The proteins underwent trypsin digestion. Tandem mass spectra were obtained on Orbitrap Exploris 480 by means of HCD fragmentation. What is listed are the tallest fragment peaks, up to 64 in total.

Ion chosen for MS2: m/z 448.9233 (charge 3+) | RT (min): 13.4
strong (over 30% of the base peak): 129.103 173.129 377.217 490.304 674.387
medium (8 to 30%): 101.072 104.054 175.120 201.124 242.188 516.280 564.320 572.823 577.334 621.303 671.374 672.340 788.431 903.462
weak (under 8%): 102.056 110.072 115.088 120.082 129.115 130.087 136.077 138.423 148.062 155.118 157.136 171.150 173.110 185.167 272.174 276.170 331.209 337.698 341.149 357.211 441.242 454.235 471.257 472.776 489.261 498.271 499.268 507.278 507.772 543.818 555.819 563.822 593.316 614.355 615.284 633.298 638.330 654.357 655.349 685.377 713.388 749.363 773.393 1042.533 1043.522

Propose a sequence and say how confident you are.
#1 TVLKDNPSLTTR - 99%

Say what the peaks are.
129.115 R immonium, 173.129 a2, 175.120 y1, 201.124 b2, 242.188 internal LK, 276.170 y2, 337.698 y6++, 377.217 y3, 471.257 internal LKDN, 490.304 y4, 507.278 y9-H2O++, 507.772 y9-NH3++, 516.280 y9++, 563.822 y10-H2O++, 572.823 y10++, 577.334 y5, 671.374 b6, 674.387 y6, 788.431 y7, 903.462 y8

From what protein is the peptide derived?
Riboflavin biosynthesis protein RibD (SAMN02745219_02869, A0A1M6KFI5, Desulfofundulus thermosubterraneus), residues 218 to 229.